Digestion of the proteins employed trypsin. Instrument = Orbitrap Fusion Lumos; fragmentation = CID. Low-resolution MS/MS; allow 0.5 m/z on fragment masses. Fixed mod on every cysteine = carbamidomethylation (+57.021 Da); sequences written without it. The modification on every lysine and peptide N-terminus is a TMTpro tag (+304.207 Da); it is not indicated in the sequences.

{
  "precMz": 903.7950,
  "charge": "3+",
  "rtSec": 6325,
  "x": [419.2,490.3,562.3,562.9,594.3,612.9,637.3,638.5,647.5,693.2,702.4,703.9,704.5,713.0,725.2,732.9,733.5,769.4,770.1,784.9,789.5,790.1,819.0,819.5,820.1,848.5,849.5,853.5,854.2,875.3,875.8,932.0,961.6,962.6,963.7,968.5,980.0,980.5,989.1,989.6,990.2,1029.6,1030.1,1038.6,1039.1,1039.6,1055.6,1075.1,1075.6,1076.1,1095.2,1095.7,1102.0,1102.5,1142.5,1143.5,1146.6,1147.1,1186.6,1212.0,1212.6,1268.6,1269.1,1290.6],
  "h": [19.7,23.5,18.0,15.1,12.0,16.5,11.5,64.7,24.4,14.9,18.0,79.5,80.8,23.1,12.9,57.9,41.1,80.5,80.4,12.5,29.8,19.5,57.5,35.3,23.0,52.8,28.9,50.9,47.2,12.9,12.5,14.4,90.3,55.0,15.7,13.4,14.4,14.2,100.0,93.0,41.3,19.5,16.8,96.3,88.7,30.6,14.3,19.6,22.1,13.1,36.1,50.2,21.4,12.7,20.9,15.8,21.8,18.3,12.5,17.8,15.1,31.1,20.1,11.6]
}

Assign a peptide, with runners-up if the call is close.
ETVTILPGASFFSSDESFAMIR - very strong

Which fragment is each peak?
1038.6 = y19++, 961.6 = b6, 819.0 = b13-H2O++, 962.6 = b6 isotope, 848.5 = b5, 853.5 = y7, 1268.6 = b21++, 849.5 = b5 isotope, 490.3 = y4, 1146.6 = b19++, 1142.5 = y10, 419.2 = y3, 1212.0 = b20++, 1143.5 = y10 isotope, 1055.6 = y9, 968.5 = y8, 875.3 = y16++, 784.9 = b12++, 1186.6 = b9, 637.3 = y5

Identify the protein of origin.
Succinyl-CoA:3-ketoacid coenzyme A transferase 1, mitochondrial (OXCT1, P55809), residues 369 to 390.

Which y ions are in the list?
y3, y4, y5, y7, y8, y9, y10, y16 and y19.

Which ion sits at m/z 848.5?
That's b5 at m/z 848.5, in other words the first 5 residues (ETVTI), charge 1+.

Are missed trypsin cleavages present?
Zero missed sites.